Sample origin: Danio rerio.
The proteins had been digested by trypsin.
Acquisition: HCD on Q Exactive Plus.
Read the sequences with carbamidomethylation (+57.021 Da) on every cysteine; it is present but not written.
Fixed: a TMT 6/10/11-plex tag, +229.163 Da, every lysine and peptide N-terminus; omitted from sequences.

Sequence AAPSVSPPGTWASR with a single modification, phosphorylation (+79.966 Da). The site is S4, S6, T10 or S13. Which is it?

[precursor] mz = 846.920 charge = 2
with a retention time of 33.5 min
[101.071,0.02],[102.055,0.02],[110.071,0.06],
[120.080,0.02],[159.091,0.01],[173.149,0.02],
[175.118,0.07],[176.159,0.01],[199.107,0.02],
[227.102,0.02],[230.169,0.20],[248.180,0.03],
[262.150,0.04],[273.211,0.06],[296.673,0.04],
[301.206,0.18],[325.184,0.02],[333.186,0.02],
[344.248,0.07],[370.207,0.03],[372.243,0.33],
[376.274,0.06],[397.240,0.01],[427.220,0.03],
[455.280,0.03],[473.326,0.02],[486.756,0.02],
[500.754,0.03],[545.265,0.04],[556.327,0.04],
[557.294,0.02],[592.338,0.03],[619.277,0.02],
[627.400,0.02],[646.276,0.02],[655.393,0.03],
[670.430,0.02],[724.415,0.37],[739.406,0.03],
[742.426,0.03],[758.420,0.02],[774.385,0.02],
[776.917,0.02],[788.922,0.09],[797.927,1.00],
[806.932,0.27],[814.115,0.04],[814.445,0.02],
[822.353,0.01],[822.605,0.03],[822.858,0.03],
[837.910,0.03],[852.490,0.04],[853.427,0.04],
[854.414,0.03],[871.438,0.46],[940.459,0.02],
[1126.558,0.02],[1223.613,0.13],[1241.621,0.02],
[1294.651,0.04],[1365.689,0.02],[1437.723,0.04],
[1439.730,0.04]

Localization to S6 is in line with b4+ at 556.327 and b5+ at 655.393; localization to S4 is not. A modification at S6 accounts for y7+ at 774.385 and y8+ at 871.438, whereas one at T10 does not. A fit to y2+ at 262.150, y3+ at 333.186 and y8+ at 871.438 is obtained with S6 and not with S13. The modification is located at S6, i.e. AAPSVS[Phospho]PPGTWASR.

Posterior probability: 0.99
Fragment matches: y1+ = 175.118; y2+ = 262.150; y3+ = 333.186; y7+ = 774.385; y8+ = 871.438; b1+ = 301.206; b2+ = 372.243; b4+ = 556.327; b5+ = 655.393; y8-H2O+ = 853.427; y8-NH3+ = 854.414; y8-H2O++ = 427.220; y9-H3PO4+ = 940.459; y11-H3PO4+ = 1126.558; y12-H3PO4+ = 1223.613; y13-H3PO4+ = 1294.651; b6-H3PO4+ = 724.415; a1+ = 273.211; a2+ = 344.248; a5+ = 627.400; prec-H3PO4++ = 797.927; prec-H2O++ = 837.910; imm. W = 159.091; whole tag = 230.169